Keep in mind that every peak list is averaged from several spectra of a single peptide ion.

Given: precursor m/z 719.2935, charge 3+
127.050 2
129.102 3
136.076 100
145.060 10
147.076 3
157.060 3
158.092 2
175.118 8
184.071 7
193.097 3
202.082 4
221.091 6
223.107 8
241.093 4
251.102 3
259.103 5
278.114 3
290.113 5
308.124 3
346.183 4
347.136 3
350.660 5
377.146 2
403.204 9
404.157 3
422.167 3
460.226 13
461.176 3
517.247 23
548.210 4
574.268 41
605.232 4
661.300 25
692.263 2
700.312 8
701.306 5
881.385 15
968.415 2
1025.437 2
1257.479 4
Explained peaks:
175.12,y1
346.18,y4
403.20,y5
460.23,y6
517.25,y7
574.27,y8
661.30,y9
881.39,y11
968.42,y12
1025.44,y13
278.11,b3
422.17,b5
158.09,y1-NH3
700.31,y10-H2O
350.66,y10-H2O++
404.16,b5-H2O
461.18,b6-H2O
605.23,b8-H2O
692.26,b9-H2O
1257.48,b16-H2O
127.05,internal GS-H2O
145.06,internal GS
184.07,internal GSG-H2O
193.10,internal GY-CO
202.08,internal GSG
221.09,internal GY
223.11,internal SY-CO
251.10,internal SY
259.10,internal GSGG
290.11,internal YGS-H2O
308.12,internal YGS
136.08,immonium Y
701.31,y10-H2O isotope
Possible peptides: {"GGYGSGGSSYGSGGGSYGSGGGGGGGR": "90%"}
Modifications: none
Share of listed intensity explained: 94%
Protein: Keratin, type II cytoskeletal 1 (KRT1, P04264)
Location: 523-549
Protein's organism: Homo sapiens

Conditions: Sample origin: Homo sapiens. The experiment used HCD for fragmentation.